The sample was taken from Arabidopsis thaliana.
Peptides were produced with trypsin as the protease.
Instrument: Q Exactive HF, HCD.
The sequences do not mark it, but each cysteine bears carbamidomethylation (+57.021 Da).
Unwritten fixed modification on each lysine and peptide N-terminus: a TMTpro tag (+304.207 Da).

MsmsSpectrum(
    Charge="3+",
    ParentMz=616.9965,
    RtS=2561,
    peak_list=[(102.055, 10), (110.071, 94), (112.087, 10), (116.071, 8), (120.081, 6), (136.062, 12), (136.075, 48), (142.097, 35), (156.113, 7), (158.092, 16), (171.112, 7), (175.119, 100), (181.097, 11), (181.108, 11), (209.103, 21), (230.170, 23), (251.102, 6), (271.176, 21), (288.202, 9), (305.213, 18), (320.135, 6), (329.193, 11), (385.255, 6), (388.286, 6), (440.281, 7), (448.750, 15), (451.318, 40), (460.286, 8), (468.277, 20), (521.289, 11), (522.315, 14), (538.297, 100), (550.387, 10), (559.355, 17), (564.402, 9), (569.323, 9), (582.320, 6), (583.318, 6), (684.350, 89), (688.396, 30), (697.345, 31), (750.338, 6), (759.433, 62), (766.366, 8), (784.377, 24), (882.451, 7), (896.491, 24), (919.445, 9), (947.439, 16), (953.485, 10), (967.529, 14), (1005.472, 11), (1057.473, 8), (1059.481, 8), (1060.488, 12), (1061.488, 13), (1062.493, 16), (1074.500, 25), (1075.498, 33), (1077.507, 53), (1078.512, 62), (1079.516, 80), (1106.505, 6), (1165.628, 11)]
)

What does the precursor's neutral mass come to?
Neutral mass = 3 × (m/z − 1.00728) = 1847.968 Da.

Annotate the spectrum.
[(102.055, "immonium E"), (110.071, "immonium H"), (112.087, "immonium R-NH3"), (136.075, "immonium Y"), (158.092, "y1-NH3"), (175.119, "y1"), (181.108, "internal AH-CO"), (209.103, "internal AH"), (271.176, "y2-NH3"), (288.202, "y2"), (305.213, "tag ion"), (440.281, "a1"), (448.750, "y8++"), (460.286, "y4"), (468.277, "b1"), (559.355, "y5"), (569.323, "b2"), (583.318, "y11++"), (684.350, "b3"), (688.396, "y6"), (759.433, "y7"), (882.451, "b5"), (896.491, "y8"), (953.485, "b6"), (967.529, "y9"), (1165.628, "y11")]

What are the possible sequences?
YTDPTAHAEVTAIR [very high]
Probably mixed in: YNDSYLR (2+, m/z 617.82): y4 538.297, b2 582.320, b3 697.345, b4 784.377, b5 947.439